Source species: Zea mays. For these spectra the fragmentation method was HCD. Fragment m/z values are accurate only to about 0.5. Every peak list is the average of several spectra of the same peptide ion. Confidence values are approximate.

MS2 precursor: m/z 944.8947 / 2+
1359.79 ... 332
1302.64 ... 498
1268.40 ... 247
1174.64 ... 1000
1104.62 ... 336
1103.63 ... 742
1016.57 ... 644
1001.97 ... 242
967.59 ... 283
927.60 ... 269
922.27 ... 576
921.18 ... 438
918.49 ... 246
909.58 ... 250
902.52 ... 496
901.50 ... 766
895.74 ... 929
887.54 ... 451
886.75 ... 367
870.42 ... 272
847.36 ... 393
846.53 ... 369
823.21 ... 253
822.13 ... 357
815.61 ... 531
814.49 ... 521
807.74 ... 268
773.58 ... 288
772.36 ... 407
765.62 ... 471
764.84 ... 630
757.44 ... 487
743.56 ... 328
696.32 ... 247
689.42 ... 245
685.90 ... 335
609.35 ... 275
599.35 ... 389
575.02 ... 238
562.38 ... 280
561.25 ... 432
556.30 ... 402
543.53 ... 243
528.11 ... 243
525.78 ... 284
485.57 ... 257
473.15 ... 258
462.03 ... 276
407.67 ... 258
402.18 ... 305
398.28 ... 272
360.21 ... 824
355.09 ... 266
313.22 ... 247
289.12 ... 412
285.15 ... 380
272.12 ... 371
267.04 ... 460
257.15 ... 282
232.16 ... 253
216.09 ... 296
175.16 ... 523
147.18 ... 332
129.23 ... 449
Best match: NTS[+79.9663]FGGAASN[+0.9840]SGPVSNAGGR
Conf.: 90%
Lower-ranked matches: NT[+79.9663]SFGGAASN[+0.9840]SGPVSNAGGR [5%]
The peaks do not settle the modification site.
PTMs: phosphorylation on S3 and deamidation on N10 | Calculated monoisotopic mass: 1887.7748 Da | Share of listed intensity explained: 41% | Bond coverage: 14 of 19 | Residues whose order the peaks leave open: N1-T2, S3-F4, G6-A7, P13-V14, S15-N16
Assigned peaks for the first candidate: 175.16 -> y1, 216.09 -> b2, 232.16 -> y2, 285.15 -> b3-H3PO4, 289.12 -> y3, 355.09 -> a3, 360.21 -> y4, 543.53 -> y12-H2O²⁺, 561.25 -> y6, 757.44 -> y8, 814.49 -> y9, 895.74 -> prec-H3PO4²⁺, 901.50 -> y10, 902.52 -> y10 iso1, 1016.57 -> y11, 1103.63 -> y12, 1104.62 -> y12 iso1, 1174.64 -> y13, 1302.64 -> y15, 1359.79 -> y16